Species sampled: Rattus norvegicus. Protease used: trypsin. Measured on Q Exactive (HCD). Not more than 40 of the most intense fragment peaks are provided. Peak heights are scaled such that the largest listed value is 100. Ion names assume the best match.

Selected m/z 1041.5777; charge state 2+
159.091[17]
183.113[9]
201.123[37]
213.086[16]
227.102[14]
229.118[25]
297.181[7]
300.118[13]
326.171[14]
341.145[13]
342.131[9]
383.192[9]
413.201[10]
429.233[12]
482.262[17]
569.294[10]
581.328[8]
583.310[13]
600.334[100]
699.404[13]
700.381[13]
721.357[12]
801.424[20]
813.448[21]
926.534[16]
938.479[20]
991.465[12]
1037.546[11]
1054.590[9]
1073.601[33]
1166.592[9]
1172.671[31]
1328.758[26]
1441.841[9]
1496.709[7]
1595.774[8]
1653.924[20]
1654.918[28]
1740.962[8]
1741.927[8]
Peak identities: [(201.12, "a2"), (213.09, "internal-PD"), (227.10, "internal-PE"), (229.12, "b2"), (300.12, "internal-SPD"), (326.17, "internal-PDL"), (341.15, "internal-PEN"), (383.19, "internal-PDLG"), (413.20, "internal-ISPD"), (429.23, "b4"), (482.26, "internal-PDLGV"), (581.33, "internal-PDLGVV"), (583.31, "y5-NH3"), (600.33, "y5"), (699.40, "y6"), (813.45, "y7"), (926.53, "y8"), (1073.60, "y9"), (1172.67, "y10"), (1328.76, "y12"), (1441.84, "y13"), (1653.92, "y15"), (1654.92, "y15 isotope"), (1740.96, "y16")]
Leading candidate: N[Deamidated]LISPDLGVVFLNVPENLK (0.95)
Calculated monoisotopic mass: 2081.1409 Da; Precursor error: -0.0 ppm; Matched intensity: 73%; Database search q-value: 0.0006; Source protein: Microtubule-associated protein 1B (Map1b, P15205); Residues the ladder does not order: N1-L2, P5-D6, G8-V9, P15-K19